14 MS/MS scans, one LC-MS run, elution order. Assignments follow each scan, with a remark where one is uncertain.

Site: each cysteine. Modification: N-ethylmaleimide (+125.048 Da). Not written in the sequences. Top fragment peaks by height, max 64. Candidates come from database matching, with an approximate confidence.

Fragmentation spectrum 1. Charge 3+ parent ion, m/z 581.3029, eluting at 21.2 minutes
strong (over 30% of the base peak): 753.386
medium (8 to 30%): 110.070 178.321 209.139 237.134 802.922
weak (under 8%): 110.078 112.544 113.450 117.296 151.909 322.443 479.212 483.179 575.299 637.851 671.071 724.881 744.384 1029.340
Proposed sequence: HVGSSVNPGTVSSTTRR 90%
Calculated monoisotopic mass: 1740.8867 Da
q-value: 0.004
Ion assignments: 637.851 (y12^2+); 724.881 (y14^2+); 753.386 (y15^2+); 802.922 (y16^2+); 237.134 (b2); 744.384 (y15-H2O^2+); 209.139 (a2); 575.299 (p-H2O^3+); 110.070 (H immonium)

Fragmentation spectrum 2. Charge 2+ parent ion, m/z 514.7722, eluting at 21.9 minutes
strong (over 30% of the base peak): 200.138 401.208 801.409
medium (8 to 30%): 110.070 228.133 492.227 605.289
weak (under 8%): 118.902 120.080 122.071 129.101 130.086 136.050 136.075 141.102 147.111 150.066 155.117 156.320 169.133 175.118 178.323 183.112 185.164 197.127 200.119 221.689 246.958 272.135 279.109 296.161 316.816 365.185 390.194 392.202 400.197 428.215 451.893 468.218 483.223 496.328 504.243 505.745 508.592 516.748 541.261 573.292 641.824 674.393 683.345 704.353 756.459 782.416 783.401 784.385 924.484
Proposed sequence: NIPVTNENK 98%
Calculated monoisotopic mass: 1027.5298 Da
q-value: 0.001
Ion assignments: 147.111 (y1); 390.194 (y3); 504.243 (y4); 605.289 (y5); 704.353 (y6); 801.409 (y7); 401.208 (y7^2+); 228.133 (b2); 129.101 (y1-H2O); 130.086 (y1-NH3); 783.401 (y7-H2O); 784.385 (y7-NH3); 392.202 (y7-H2O^2+); 200.138 (a2); 169.133 (internal PV-CO); 197.127 (internal PV); 541.261 (internal PVTNE)

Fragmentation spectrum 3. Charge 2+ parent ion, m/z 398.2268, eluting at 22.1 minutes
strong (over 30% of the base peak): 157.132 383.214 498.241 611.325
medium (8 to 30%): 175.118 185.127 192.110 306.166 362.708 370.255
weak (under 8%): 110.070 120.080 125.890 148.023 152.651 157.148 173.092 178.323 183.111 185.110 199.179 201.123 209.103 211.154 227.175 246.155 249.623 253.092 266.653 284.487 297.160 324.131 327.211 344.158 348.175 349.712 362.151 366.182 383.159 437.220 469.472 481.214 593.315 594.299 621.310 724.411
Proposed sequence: ALLDHAR 95%
Calculated monoisotopic mass: 794.4399 Da
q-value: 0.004
Ion assignments: 175.118 (y1); 246.155 (y2); 383.214 (y3); 498.241 (y4); 249.623 (y4^2+); 611.325 (y5); 306.166 (y5^2+); 724.411 (y6); 362.708 (y6^2+); 185.127 (b2); 481.214 (y4-NH3); 593.315 (y5-H2O); 594.299 (y5-NH3); 297.160 (y5-H2O^2+); 157.132 (a2); 199.179 (internal LL-CO); 209.103 (internal HA); 227.175 (internal LL); 253.092 (internal DH); 324.131 (internal DHA); 110.070 (H immonium)

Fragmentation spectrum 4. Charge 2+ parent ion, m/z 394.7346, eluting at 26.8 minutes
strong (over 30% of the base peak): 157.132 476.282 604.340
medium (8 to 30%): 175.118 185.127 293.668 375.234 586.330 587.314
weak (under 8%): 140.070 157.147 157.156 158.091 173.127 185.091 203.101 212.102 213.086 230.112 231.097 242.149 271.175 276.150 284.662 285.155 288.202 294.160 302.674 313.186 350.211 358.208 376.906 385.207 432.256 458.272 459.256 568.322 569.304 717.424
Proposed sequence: AIQTSLR 95%
Calculated monoisotopic mass: 787.4552 Da
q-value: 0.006
Ion assignments: 175.118 (y1); 288.202 (y2); 375.234 (y3); 476.282 (y4); 604.340 (y5); 302.674 (y5^2+); 717.424 (y6); 185.127 (b2); 313.186 (b3); 158.091 (y1-NH3); 271.175 (y2-NH3); 358.208 (y3-NH3); 458.272 (y4-H2O); 459.256 (y4-NH3); 586.330 (y5-H2O); 587.314 (y5-NH3); 293.668 (y5-H2O^2+); 294.160 (y5-NH3^2+); 350.211 (y6-H2O^2+); 157.132 (a2); 212.102 (internal QT-H2O); 230.112 (internal QT); 242.149 (internal IQ)

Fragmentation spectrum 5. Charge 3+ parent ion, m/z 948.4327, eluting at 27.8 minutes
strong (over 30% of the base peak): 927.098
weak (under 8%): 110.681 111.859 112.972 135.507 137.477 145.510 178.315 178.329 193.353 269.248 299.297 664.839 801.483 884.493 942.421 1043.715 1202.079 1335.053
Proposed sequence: unidentified

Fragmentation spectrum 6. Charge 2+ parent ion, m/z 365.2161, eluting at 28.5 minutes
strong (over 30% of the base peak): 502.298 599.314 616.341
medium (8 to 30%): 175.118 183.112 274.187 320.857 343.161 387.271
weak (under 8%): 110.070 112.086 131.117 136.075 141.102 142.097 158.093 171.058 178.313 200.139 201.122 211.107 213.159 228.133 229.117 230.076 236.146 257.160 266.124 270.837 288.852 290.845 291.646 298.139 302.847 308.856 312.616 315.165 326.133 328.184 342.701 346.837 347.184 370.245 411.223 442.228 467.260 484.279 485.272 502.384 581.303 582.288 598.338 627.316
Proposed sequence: AVGDIVR 35%; AVGDLVR 5%
Mass alone cannot separate the I and L versions.
Ion assignments (best match): 175.118 (y1); 274.187 (y2); 387.271 (y3); 502.298 (y4); 228.133 (b3); 343.161 (b4); 158.093 (y1-NH3); 257.160 (y2-NH3); 370.245 (y3-NH3); 485.272 (y4-NH3); 200.139 (a3); 315.165 (a4); 328.184 (internal DIV); 112.086 (R-NH3 immonium)

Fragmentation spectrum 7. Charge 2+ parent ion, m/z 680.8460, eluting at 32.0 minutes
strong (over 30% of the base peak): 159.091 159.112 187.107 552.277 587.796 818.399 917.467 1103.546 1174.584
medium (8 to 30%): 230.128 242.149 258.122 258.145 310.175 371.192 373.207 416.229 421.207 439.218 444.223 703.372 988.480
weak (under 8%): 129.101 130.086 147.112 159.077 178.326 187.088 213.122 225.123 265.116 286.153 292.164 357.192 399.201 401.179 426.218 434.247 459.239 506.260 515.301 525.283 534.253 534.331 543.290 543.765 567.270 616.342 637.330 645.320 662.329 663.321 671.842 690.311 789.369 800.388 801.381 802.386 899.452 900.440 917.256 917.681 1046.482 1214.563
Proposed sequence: no peptide assigned

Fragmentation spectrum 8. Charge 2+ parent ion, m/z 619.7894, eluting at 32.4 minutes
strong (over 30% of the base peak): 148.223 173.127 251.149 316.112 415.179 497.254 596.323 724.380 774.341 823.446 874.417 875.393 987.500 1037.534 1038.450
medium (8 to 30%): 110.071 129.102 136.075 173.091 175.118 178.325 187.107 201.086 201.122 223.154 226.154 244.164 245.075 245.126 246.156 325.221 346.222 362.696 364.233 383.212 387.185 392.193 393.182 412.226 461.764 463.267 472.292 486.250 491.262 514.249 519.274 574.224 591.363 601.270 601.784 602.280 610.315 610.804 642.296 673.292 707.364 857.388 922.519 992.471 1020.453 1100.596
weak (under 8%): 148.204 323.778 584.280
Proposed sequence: TVYTTGGSCPK 90%
Calculated monoisotopic mass: 1237.5649 Da
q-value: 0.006
Ion assignments: 244.164 (y2); 673.292 (y6); 774.341 (y7); 875.393 (y8); 1038.450 (y9); 201.122 (b2); 129.102 (y1-H2O); 226.154 (y2-H2O); 173.127 (a2); 136.075 (Y immonium)

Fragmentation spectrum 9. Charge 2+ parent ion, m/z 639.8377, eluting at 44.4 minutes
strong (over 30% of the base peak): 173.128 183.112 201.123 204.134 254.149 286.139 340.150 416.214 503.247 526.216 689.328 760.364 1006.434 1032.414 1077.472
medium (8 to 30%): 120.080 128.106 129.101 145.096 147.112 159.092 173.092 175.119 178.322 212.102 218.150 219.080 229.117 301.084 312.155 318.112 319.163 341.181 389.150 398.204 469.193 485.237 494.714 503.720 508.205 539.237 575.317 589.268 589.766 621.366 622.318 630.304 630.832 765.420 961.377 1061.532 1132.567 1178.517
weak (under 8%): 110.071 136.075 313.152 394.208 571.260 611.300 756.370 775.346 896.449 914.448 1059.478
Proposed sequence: EIRDAELSFAK 70%
Ion assignments: 147.112 (y1); 218.150 (y2); 765.420 (y7); 575.317 (y10^2+); 914.448 (b8); 1061.532 (b9); 1132.567 (b10); 129.101 (y1-H2O); 201.123 (y2-NH3); 896.449 (b8-H2O); 630.832 (p-H2O^2+); 120.080 (F immonium)

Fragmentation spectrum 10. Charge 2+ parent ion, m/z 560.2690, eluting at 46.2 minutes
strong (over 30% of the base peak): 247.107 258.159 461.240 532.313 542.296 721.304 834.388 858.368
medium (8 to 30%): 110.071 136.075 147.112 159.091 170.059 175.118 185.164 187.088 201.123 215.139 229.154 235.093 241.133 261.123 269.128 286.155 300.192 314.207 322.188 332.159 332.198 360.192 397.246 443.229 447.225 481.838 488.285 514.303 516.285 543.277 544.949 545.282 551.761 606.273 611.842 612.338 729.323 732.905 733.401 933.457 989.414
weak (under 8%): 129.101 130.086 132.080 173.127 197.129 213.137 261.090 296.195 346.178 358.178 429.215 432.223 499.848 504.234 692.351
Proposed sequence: WVIDTDQDK 95%
Calculated monoisotopic mass: 1118.5244 Da
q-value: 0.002
Ion assignments: 147.112 (y1); 606.273 (y5); 721.304 (y6); 834.388 (y7); 933.457 (y8); 286.155 (b2); 129.101 (y1-H2O); 130.086 (y1-NH3); 258.159 (a2); 551.761 (p-NH3^2+); 159.091 (W immonium)

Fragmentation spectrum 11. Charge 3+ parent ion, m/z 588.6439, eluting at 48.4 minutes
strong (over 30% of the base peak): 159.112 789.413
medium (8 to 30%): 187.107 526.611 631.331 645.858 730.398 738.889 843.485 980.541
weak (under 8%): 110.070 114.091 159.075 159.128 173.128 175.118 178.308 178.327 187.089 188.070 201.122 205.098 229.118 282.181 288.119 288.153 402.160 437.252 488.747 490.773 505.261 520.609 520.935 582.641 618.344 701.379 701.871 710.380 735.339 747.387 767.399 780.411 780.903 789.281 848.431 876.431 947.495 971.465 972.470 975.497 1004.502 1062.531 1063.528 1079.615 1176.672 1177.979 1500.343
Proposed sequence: no peptide assigned

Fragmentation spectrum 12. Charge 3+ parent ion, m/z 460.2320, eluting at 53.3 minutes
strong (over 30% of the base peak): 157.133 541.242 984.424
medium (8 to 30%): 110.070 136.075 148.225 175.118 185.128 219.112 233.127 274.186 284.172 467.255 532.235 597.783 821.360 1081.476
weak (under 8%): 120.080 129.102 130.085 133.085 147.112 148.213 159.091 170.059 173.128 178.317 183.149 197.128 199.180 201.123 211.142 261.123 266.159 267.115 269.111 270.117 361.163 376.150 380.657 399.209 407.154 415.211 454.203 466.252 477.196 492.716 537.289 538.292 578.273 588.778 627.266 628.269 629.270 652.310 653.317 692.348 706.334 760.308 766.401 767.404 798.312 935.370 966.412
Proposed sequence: none found

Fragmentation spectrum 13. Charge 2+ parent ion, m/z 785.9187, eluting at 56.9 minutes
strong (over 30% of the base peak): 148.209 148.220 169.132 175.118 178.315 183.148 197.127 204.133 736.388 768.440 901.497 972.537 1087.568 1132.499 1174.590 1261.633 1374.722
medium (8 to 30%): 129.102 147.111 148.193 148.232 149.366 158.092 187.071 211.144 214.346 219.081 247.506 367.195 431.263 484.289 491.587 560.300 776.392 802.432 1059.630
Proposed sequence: unknown

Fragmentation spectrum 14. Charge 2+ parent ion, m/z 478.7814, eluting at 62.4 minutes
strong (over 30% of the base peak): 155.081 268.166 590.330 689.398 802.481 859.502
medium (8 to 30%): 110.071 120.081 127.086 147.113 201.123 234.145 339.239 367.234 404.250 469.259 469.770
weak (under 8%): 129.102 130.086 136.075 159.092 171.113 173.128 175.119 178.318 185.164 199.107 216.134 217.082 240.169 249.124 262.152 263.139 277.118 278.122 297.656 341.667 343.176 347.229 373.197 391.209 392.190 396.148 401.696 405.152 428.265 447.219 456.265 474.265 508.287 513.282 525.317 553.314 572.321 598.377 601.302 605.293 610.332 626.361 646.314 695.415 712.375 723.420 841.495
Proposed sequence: unassigned

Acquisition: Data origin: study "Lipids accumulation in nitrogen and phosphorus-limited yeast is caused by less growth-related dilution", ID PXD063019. The study covers Yarrowia lipolytica and Rhodotorula toruloides. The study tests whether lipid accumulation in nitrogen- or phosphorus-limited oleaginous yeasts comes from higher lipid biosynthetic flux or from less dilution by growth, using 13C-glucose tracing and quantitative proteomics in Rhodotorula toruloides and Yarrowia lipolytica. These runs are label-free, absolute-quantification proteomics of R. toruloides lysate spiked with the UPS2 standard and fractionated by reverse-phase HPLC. Sample conditions: strain: IFO0880; material: cells; method: label-free data-dependent acquisition, Orbitrap Fusion Lumos. The sample was digested using trypsin. Note that fragmentation was by HCD.